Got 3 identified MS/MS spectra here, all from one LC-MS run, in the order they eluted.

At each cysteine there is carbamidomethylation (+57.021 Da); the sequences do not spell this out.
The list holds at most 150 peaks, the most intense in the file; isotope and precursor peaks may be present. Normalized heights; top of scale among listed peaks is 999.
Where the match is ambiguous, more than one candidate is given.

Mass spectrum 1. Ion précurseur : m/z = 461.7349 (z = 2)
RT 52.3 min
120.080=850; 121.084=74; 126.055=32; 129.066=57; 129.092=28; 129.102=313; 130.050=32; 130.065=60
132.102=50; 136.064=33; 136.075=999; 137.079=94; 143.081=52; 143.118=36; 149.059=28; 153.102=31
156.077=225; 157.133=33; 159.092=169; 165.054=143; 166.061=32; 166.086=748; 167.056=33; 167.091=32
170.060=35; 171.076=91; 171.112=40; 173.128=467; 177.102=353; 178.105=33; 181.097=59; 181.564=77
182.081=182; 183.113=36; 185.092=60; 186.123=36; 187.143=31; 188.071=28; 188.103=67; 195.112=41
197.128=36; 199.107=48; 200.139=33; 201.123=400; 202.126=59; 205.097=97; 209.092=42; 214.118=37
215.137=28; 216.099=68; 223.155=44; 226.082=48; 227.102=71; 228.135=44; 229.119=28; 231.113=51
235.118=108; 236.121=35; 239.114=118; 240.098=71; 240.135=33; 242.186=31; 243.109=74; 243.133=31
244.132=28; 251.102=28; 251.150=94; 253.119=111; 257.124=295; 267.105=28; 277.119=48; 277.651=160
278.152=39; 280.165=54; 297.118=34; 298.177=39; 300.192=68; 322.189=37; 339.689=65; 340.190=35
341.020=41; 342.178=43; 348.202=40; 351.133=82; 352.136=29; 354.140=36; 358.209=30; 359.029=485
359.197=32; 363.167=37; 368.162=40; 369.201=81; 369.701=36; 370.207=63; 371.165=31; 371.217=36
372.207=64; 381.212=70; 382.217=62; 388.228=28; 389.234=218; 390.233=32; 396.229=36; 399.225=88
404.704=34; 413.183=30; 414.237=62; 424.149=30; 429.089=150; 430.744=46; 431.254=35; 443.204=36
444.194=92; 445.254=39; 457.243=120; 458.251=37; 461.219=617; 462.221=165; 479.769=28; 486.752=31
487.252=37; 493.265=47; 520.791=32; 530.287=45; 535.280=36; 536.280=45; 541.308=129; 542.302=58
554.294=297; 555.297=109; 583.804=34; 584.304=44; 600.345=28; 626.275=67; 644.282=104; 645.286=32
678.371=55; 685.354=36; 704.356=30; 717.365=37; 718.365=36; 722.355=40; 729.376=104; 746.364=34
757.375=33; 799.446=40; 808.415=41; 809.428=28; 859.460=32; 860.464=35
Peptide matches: {"SLVNQQSF": 0.85}
PTMs: none
Monoisotopic mass: 921.4556 Da
Bond coverage: 6 of 7
Order not shown by the fragments: S1-L2
Fragment ions:
120.080	immonium F
166.086	y1
173.128	a2
201.123	b2
253.119	y2
121.084	immonium F isotope
300.192	b3
414.237	b4
202.126	b2 isotope
542.302	b5
342.178	internal VNQ
722.355	y6
363.167	y3-H2O
183.113	b2-H2O
396.229	b4-H2O
757.375	b7
167.091	y1 isotope
371.165	internal NQQ

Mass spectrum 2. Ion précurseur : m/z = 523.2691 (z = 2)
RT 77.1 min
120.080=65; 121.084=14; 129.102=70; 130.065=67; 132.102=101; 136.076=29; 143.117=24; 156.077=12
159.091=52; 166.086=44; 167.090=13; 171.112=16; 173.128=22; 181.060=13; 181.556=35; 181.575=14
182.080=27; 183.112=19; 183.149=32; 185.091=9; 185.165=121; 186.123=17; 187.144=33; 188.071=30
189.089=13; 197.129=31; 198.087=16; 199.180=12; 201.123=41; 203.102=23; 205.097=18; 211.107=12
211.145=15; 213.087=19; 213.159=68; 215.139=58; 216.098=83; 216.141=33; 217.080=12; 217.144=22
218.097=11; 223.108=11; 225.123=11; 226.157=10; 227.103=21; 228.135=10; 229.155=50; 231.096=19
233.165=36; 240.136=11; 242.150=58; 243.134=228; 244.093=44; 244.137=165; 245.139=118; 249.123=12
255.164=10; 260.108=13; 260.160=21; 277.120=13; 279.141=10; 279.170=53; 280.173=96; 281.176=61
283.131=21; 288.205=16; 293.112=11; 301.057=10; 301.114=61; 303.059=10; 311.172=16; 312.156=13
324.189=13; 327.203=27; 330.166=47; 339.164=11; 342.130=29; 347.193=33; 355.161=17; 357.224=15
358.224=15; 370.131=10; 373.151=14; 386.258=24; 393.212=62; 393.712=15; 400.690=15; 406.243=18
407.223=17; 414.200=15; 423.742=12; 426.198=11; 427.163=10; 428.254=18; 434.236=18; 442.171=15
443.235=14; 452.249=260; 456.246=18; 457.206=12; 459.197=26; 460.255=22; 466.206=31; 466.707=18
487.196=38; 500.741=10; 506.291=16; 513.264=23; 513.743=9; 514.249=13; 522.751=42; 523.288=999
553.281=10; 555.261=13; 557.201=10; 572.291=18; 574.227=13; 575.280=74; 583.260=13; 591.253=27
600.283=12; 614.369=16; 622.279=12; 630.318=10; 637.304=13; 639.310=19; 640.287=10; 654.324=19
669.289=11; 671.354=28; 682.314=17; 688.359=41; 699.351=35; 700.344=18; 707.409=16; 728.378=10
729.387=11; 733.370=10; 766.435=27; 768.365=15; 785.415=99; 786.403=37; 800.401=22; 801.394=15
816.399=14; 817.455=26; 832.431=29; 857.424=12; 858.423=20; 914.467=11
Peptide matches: {"LVNEGWSQL": 0.98}
PTMs: none
Monoisotopic mass: 1044.5240 Da
Bond coverage: 7 of 8
Order not shown by the fragments: L1-V2
Fragment ions:
243.134	y2-NH3
185.165	a2
132.102	y1
213.159	b2
301.114	internal NEG
242.150	y2-H2O
159.091	immonium W
330.166	y3-NH3
487.196	internal NEGW
699.351	b6
347.193	y3
671.354	a6
327.203	b3
459.197	internal GWSQ
513.264	b5
260.160	y2
456.246	b4
572.291	y5-H2O
682.314	b6-NH3
768.365	b7-H2O
373.151	internal EGW

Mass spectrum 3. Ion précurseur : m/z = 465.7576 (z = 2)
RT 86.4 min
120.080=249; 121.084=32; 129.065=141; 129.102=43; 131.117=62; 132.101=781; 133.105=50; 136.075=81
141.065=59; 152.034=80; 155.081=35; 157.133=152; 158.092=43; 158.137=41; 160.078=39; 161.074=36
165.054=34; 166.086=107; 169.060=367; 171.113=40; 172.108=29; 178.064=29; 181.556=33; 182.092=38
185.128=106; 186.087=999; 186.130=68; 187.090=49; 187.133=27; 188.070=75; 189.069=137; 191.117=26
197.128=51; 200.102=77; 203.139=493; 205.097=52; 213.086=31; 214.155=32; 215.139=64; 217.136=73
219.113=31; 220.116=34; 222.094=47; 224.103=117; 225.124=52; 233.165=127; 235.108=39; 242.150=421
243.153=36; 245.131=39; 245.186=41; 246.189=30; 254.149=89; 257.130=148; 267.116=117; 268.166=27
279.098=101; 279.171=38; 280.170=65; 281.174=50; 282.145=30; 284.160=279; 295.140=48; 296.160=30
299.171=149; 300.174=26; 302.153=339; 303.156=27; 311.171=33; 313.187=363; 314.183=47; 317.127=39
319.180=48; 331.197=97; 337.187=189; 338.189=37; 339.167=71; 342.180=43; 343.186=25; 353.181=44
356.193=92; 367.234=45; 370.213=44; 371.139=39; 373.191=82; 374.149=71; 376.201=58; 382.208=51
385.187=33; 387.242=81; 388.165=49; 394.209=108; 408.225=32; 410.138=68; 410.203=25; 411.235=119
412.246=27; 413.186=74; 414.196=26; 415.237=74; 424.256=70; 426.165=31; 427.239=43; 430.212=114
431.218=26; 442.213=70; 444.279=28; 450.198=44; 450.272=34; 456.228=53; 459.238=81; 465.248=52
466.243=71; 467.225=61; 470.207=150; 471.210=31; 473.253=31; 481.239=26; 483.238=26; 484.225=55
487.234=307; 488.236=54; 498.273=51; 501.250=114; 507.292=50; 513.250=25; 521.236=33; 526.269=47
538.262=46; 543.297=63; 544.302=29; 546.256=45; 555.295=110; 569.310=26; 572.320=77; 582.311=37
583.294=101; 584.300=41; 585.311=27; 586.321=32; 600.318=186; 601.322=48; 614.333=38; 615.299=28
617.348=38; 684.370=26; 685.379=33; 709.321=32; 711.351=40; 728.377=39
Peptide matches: {"GQIGMIQAL": 0.98}
PTMs: none
Monoisotopic mass: 929.5004 Da
Bond coverage: 7 of 8
Order not shown by the fragments: G1-Q2
Fragment ions:
186.087	b2
132.101	y1
203.139	y2
169.060	b2-NH3
313.187	y3-H2O
302.153	internal IGM
487.234	b5
600.318	b6
470.207	b5-NH3
299.171	b3
430.212	internal QIGM
185.128	y2-H2O
583.294	b6-NH3
331.197	y3
356.193	b4
373.191	internal MIQ
459.238	a5
572.320	a6
415.237	internal IGMI
339.167	b4-NH3
488.236	b5 isotope
133.105	y1 isotope
187.090	b2 isotope
601.322	b6 isotope
158.092	a2
584.300	b6-NH3 isotope
711.351	b7-NH3
728.377	b7
582.311	b6-H2O
471.210	b5-NH3 isotope
282.145	b3-NH3
444.279	y4
303.156	internal IGM isotope
431.218	internal QIGM isotope
300.174	b3 isotope

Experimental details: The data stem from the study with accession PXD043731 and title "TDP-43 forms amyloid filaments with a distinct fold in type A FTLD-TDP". Origin (species): Homo sapiens. The peptides come from proteins digested with chymotrypsin. The peptide ions were fragmented by HCD; the mass spectrometer was Orbitrap Eclipse.